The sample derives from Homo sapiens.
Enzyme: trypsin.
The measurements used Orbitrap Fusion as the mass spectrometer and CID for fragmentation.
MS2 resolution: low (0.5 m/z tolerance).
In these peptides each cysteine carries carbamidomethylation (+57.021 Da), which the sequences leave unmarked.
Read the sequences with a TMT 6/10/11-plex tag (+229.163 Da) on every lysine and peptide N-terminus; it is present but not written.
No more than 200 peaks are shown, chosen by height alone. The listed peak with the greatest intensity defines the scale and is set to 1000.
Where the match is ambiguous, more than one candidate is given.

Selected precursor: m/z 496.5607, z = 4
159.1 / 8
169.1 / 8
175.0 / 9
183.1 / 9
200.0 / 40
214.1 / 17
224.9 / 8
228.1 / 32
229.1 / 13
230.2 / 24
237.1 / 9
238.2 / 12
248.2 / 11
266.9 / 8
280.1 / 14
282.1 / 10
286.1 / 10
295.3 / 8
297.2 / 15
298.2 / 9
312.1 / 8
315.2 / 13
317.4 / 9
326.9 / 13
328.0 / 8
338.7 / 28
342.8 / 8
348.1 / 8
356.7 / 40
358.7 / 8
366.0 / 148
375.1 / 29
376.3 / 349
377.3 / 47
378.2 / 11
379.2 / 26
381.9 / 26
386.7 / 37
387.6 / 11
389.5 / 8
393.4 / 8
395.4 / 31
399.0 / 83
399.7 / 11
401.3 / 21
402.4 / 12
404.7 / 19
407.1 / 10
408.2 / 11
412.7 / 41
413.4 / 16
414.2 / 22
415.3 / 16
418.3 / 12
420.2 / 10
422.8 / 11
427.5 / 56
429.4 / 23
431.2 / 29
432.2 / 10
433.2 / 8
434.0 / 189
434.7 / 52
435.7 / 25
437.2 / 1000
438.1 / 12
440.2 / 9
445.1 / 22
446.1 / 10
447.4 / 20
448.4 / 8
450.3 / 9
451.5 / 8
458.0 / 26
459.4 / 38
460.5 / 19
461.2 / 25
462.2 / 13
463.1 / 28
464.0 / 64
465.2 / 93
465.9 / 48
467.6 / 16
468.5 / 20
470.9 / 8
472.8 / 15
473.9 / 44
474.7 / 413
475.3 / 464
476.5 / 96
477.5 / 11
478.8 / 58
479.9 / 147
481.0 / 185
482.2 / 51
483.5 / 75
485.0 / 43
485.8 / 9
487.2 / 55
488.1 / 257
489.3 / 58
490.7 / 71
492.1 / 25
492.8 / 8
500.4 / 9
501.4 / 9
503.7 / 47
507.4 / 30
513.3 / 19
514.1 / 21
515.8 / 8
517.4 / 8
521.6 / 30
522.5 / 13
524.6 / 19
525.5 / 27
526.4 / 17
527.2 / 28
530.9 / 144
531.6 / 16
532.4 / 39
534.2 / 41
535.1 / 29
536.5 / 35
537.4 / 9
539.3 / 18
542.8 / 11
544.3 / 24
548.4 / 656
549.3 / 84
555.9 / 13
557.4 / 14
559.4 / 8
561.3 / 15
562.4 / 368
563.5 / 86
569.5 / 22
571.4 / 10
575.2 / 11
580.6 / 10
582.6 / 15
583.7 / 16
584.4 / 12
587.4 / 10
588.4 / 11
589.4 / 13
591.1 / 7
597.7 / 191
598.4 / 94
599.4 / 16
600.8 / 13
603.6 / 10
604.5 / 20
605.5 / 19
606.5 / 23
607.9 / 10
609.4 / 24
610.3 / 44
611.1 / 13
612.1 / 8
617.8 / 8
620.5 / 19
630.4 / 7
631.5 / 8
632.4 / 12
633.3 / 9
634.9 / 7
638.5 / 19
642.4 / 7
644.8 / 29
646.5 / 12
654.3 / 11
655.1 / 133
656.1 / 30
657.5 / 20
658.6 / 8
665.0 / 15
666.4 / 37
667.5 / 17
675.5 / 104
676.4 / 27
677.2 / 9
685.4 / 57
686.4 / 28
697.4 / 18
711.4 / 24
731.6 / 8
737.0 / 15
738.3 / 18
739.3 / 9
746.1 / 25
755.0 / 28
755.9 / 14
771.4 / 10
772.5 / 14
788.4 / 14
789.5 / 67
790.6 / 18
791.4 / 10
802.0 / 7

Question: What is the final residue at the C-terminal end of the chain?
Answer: Lysine, K.

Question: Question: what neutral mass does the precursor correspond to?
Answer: Using (m/z − 1.00728) × 4, the mass is 1982.214 Da.

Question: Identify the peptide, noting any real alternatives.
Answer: KELEHVNLSVK
ID confidence: 0.99

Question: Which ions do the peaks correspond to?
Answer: 366.0 [b5^3+], 376.3 [y1], 377.3 [y1 isotope], 399.0 [b6^3+], 437.2 [b7^3+], 474.7 [b8^3+], 475.3 [y2], 476.5 [y2 isotope], 479.9 [b4^2+], 548.4 [b5^2+], 562.4 [y3], 563.5 [y3 isotope], 597.7 [b6^2+], 655.1 [b7^2+], 675.5 [y4], 676.4 [y4 isotope], 789.5 [y5], 790.6 [y5 isotope]

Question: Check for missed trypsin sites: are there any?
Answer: 1, on the C-terminal side of K1.